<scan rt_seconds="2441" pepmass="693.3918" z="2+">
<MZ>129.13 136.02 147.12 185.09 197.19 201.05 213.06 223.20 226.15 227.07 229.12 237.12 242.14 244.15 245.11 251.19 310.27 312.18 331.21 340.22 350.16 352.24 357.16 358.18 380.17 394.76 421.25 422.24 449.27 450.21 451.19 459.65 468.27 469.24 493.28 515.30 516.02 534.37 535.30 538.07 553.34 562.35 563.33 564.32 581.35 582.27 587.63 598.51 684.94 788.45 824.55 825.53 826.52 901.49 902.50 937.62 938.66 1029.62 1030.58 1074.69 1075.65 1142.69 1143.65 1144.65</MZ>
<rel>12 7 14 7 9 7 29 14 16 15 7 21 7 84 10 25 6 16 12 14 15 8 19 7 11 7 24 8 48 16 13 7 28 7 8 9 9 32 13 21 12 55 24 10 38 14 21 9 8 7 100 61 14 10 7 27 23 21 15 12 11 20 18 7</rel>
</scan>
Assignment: SRLSLQESQLPK
Estimated confidence: almost certain
Mods: none
Precursor mass error: +1.2 ppm
Share of listed intensity explained: 23%
Cleavages seen: 3 of 11
Order taken from the database: S1-L3, S4-S8, Q9-P11
Annotated peaks:
244.15	y2 or b2
468.27	y4-NH3
1029.62	y9
1142.69	y10 or b10
357.16	b3 or y3
226.15	b2-H2O or y2-H2O
1030.58	y9 isotope
147.12	y1
340.22	b3-NH3 or y3-NH3
129.13	y1-H2O
901.49	b8
515.30	y9++ or b9++
469.24	y4-NH3 isotope
902.50	b8 isotope

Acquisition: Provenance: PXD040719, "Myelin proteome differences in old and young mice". Organism of origin: Mus musculus. Sample details: strain: C57BL/6J; material: sciatic nerve myelin fraction (pooled nerves); extract: myelin isolated by sucrose gradient ultracentrifugation. For digestion, trypsin was used. Recorded with HCD fragmentation (instrument: Orbitrap Fusion Lumos). Fragment masses are of low resolution, good to about 0.5 m/z.